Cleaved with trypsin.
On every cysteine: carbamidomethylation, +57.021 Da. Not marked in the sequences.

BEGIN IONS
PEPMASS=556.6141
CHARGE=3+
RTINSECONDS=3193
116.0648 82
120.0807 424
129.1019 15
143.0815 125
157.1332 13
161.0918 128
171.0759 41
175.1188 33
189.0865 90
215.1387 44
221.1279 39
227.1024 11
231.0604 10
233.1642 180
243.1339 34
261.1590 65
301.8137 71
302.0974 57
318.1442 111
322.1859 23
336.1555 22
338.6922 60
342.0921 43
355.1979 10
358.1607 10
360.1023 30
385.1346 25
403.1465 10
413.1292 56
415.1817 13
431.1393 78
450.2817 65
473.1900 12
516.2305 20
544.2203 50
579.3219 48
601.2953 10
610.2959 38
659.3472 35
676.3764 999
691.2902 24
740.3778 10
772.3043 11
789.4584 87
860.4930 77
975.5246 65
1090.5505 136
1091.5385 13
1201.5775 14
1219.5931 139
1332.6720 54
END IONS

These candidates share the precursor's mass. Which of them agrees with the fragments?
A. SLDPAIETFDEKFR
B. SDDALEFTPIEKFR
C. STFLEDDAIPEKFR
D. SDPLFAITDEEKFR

Candidate C: STFLEDDAIPEKFR. The number of matched b and y ions is 4 for A, 5 for B, 16 for C and 4 for D.

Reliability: firm
Fragment matches: 120.0807 [imm F]; 161.0918 [a2]; 171.0759 [b2-H2O]; 175.1188 [y1]; 189.0865 [b2]; 215.1387 [internal LE-CO]; 227.1024 [internal PE]; 231.0604 [internal DD]; 233.1642 [internal FL-CO]; 243.1339 [internal LE]; 261.1590 [internal FL]; 302.0974 [internal DDA]; 318.1442 [b3-H2O]; 322.1859 [y2]; 336.1555 [b3]; 338.6922 [y5^2]; 342.0921 [internal EDD-H2O]; 355.1979 [internal PEK]; 358.1607 [internal LED]; 360.1023 [internal EDD]; 415.1817 [internal DDAI]; 431.1393 [internal EDDA]; 450.2817 [y3]; 473.1900 [internal LEDD]; 579.3219 [y4]; 601.2953 [y10-H2O^2]; 610.2959 [y10^2]; 659.3472 [y5-NH3]; 676.3764 [y5]; 740.3778 [y12^2]; 789.4584 [y6]; 860.4930 [y7]; 975.5246 [y8]; 1090.5505 [y9]; 1201.5775 [y10-H2O]; 1219.5931 [y10]; 1332.6720 [y11]